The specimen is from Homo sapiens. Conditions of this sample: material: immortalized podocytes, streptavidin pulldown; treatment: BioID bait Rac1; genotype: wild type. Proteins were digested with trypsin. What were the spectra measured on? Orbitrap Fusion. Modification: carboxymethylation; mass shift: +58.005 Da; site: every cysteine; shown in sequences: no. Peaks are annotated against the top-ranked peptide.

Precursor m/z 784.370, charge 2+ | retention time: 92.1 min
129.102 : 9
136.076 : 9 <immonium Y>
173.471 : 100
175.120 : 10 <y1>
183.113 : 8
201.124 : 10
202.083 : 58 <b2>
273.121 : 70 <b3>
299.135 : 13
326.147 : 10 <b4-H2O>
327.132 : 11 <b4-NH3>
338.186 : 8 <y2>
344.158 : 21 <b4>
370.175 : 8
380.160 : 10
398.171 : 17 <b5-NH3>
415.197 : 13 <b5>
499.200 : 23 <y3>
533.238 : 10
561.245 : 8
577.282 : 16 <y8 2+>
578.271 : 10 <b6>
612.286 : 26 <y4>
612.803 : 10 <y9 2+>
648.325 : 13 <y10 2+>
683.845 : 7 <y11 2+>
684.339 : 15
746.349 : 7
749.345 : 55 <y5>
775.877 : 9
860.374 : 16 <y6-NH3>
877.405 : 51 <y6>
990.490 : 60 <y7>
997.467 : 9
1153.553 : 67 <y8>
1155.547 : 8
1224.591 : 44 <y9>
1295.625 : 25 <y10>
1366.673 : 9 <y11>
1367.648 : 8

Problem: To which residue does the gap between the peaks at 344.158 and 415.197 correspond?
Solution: A difference of 71.039 is observed; it matches alanine (A), residue mass 71.037.

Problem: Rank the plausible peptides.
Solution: SNAAAYLQHLCYR
Confidence in the match: very high
Not ruled out: none in contention

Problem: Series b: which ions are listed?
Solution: b2, b3, b4, b5 and b6.

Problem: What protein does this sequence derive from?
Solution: Catenin delta-1 (CTNND1, O60716), residues 384 to 396.

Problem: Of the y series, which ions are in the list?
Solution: y1, y2, y3, y4, y5, y6, y7, y8, y9, y10 and y11.

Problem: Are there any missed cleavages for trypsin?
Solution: No, none.